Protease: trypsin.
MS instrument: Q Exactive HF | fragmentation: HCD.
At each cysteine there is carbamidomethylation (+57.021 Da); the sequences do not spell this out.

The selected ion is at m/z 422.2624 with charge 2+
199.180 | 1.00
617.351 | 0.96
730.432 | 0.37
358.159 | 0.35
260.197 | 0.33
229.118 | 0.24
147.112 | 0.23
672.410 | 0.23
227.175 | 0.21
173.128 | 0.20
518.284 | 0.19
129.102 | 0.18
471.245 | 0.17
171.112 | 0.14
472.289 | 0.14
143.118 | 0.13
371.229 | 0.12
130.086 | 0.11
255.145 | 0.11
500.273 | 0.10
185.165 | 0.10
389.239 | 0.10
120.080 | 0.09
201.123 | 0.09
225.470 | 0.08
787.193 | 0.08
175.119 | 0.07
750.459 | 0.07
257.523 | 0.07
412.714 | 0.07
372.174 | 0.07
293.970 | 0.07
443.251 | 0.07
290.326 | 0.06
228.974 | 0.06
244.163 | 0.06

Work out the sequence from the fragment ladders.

For the precursor at m/z 422.2624 in charge state 2+, the neutral mass is 842.510 Da.

y series, reading in from the C-terminus, initial value water plus a proton (19.018):
y1 147.112: +128.094 = K
y2 260.197: +113.085 = L/I
y3 389.239: +129.042 = E
y4 518.284: +129.045 = E
y5 617.351: +99.067 = V
y6 730.432: +113.081 = L/I
Last y ion to MH+: 113.09 = L/I

We match the spectrum to LLVEEIK, calculated mass 842.511 Da. Note that the steps do not separate L from I.

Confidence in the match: 98%
Interpreted peaks:
mz,ion
147.11,y1
260.20,y2
389.24,y3
518.28,y4
617.35,y5
730.43,y6
227.18,b2
129.10,y1-H2O
130.09,y1-NH3
371.23,y3-H2O
500.27,y4-H2O
199.18,a2
201.12,int. VE-CO
229.12,int. VE
358.16,int. VEE
372.17,int. EEI
471.25,int. LVEE